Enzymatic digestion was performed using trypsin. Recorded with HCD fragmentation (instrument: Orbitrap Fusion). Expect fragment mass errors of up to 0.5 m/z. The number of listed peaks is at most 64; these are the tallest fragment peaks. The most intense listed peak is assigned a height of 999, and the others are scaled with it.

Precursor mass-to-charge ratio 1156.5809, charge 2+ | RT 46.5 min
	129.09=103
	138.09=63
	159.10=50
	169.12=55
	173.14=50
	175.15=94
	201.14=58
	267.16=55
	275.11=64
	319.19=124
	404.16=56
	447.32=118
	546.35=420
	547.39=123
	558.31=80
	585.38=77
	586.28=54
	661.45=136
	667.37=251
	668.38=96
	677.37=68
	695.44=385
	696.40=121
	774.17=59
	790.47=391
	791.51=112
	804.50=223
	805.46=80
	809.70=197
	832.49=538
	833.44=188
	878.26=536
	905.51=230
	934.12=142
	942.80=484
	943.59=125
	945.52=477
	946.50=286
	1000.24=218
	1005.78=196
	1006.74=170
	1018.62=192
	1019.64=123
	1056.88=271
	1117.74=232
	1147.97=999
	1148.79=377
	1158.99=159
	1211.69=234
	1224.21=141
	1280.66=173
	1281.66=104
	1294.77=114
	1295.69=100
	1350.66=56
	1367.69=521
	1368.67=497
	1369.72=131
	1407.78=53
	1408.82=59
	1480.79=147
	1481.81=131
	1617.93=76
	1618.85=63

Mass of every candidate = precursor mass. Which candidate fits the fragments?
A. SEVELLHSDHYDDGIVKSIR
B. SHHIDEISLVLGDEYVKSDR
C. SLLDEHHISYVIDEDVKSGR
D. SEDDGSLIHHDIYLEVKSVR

C, SLLDEHHISYVIDEDVKSGR.

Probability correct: 0.99
Assignments:
173.14 → a2
175.15 → y1
201.14 → b2
319.19 → y3
447.32 → y4
546.35 → y5
547.39 → y5 isotope
558.31 → b5
661.45 → y6
667.37 → a6
677.37 → b6-H2O
695.44 → b6
696.40 → b6 isotope
790.47 → y7
791.51 → y7 isotope
804.50 → a7
809.70 → y14 2+
832.49 → b7
833.44 → b7 isotope
878.26 → y15 2+
905.51 → y8
942.80 → y16 2+
945.52 → b8
946.50 → b8 isotope
1000.24 → y17 2+
1018.62 → y9
1019.64 → y9 isotope
1056.88 → y18 2+
1117.74 → y10
1147.97 → p-H2O 2+
1280.66 → y11
1281.66 → y11 isotope
1294.77 → b11
1295.69 → b11 isotope
1350.66 → y12-NH3
1367.69 → y12
1368.67 → y12 isotope
1407.78 → b12
1480.79 → y13
1481.81 → y13 isotope
1617.93 → y14
1618.85 → y14 isotope